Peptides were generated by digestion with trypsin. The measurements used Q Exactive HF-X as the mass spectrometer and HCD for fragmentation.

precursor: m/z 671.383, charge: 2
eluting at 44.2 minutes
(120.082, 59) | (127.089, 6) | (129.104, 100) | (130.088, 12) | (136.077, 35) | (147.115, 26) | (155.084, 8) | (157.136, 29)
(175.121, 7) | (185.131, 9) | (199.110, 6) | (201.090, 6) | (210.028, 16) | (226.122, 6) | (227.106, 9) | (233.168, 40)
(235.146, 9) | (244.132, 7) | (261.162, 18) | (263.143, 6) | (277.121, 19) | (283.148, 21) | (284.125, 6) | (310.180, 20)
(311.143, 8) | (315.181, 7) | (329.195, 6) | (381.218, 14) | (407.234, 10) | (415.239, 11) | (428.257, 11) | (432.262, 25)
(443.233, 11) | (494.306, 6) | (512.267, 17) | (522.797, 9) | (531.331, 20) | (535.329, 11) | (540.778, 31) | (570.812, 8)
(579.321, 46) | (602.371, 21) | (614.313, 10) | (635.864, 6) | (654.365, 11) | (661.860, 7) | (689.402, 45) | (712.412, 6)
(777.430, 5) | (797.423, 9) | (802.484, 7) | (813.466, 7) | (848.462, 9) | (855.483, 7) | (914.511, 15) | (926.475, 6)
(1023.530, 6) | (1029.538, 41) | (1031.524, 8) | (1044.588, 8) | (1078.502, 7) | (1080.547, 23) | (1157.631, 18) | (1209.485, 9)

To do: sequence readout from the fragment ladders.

The 2+ precursor ion, m/z 671.383, has neutral mass 1340.751 Da.

Series: y; read from: C-terminus; start: water plus a proton (19.018):
y1 147.115: +128.097 = K
y2 310.180: +163.065 = Y
y3 381.218: +71.038 = A
y4 494.306: +113.088 = L/I
y6 712.412: +218.106 = a gap that could be A + F
y7 813.466: +101.054 = T
y8 914.511: +101.045 = T
y9 1029.538: +115.027 = D
y10 1157.631: +128.093 = K
MH+ minus the last y ion: 184.13 = a gap that could be A + L/I

b ladder, starting at 1.007 for a proton, read from the N-terminus:
b2 185.131: +184.124 = a gap that could be A + L/I
b4 428.257: +243.126 = a gap that could be D + K, or R + S
b? 777.430: +349.173 = a stretch of undetermined residues
b? 848.462: +71.032 = A

Joining the ladders at b 777.430 and y 712.412: 147.08 = F

So far the sequence reads [gap 184.124]KDTTFALAYK, with masses in place of the unread parts. Mass does not tell L from I, so L stands for either.

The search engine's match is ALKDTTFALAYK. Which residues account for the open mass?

184.124 Da is AL, whose residues add up to 184.121.
Its calculated mass is 1340.734 Da, and the precursor gives 1340.751.

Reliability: 99%
Identified fragments: 129.104 y_1-H2O, 120.082 immonium F, 579.321 y_10++, 1029.538 y_9, 136.077 immonium Y, 157.136 a_2, 147.115 y_1, 310.180 y_2, 1157.631 y_10, 914.511 y_8, 381.218 y_3, 130.088 y_1-NH3, 428.257 b_4, 407.234 y_7++, 848.462 b_8, 185.131 b_2, 570.812 y_10-NH3++, 813.466 y_7, 494.306 y_4, 712.412 y_6, 635.864 y_11++, 777.430 b_7
Another precursor seems to contribute: LFGPEFDKPYK/2 at m/z 670.86, with 261.162 b_2, 415.239 b_4, 535.329 y_4, 926.475 y_7, 1023.530 y_8, 1080.547 y_9